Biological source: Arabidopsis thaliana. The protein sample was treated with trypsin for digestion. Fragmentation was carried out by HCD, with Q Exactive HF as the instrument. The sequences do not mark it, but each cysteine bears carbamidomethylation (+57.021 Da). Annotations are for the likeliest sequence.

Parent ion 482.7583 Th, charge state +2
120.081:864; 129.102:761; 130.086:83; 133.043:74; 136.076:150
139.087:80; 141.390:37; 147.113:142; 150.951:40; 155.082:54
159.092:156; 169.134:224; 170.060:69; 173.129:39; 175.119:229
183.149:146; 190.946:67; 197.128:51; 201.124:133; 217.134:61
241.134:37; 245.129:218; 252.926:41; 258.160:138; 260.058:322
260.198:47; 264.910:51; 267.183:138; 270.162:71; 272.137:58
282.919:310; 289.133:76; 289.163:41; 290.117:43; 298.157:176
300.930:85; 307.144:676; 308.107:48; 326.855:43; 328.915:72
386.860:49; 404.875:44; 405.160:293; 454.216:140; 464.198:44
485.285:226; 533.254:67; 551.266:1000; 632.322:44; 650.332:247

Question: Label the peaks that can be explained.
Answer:
| m/z | ion |
|---|---|
| 147.113 | y1 |
| 307.144 | y2 |
| 454.216 | y3 |
| 551.266 | y4 |
| 650.332 | y5 |
| 129.102 | y1-18 |
| 130.086 | y1-17 |
| 289.133 | y2-18 |
| 290.117 | y2-17 |
| 533.254 | y4-18 |
| 298.157 | b2-17 |
| 169.134 | int. VP-28 |
| 197.128 | int. VP |
| 217.134 | int. PF-28 |
| 245.129 | int. PF |
| 308.107 | int. FC |
| 405.160 | int. PFC |
| 120.081 | immonium F |
| 133.043 | immonium C(cam) |
| 159.092 | immonium W |

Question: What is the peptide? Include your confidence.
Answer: KWVPFCK - 99%

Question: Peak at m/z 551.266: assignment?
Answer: The ion y4 accounts for m/z 551.266: the last 4 residues (PFCK), charge 1+.

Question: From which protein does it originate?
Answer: Cellulose synthase A catalytic subunit 3 [UDP-forming] (CESA3, Q941L0), residues 398 to 404; it is shared, with other genes numbering 20.

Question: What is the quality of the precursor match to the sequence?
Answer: Referenced to the computed m/z of 482.7573, the error is +2.1 ppm.

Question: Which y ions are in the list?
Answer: y1, y2, y3, y4 and y5.